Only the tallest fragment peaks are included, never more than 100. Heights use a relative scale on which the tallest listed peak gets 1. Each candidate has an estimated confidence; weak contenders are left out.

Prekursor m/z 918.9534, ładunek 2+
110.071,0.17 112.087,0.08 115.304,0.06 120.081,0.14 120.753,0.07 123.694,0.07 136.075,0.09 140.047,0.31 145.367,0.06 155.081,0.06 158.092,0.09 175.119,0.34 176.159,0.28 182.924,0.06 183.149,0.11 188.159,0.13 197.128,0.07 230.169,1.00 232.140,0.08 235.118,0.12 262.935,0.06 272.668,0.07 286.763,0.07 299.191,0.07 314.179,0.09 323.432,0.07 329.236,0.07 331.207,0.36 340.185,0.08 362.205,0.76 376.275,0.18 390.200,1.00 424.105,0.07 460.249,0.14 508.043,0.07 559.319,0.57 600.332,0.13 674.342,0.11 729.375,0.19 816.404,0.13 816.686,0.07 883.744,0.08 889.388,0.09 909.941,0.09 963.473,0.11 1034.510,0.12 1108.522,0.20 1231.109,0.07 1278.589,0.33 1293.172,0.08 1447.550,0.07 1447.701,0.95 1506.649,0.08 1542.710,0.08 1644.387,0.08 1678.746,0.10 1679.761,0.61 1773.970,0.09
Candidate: (tmt)-C(cam)PLESFAEDVEVGR
How sure: 99%
Mass error: -0.2 ppm
Backbone bonds with an ion: 12 of 13
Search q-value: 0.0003
Protein match: Glycoprotein-N-acetylgalactosamine 3-beta-galactosyltransferase 1 (NEMVEDRAFT_v1g89529, A7RPZ6)
Residues: 169-182
Precursor neutral mass: 1835.892 Da
Assigned peaks:
112.087,imm(R-NH3)
120.081,imm(F)
158.092,y(1)-NH3
175.119,y(1)
230.169,intact tag
232.140,y(2)
314.179,y(3)-NH3
331.207,y(3)
340.185,int. PLE
362.205,a(1)
390.200,b(1)
460.249,y(4)
559.319,y(5)
600.332,b(3)
674.342,y(6)
729.375,b(4)
816.404,b(5)
909.941,precursor-H2O++
963.473,b(6)
1034.510,b(7)
1108.522,y(10)
1278.589,b(9)
1447.701,y(13)

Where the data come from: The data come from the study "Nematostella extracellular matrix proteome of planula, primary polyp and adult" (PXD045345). This one is from Nematostella vectensis. Sample details: material: decellularized mesoglea (extracellular matrix). The peptides come from proteins digested with trypsin. Mass spectrometer used: Q Exactive.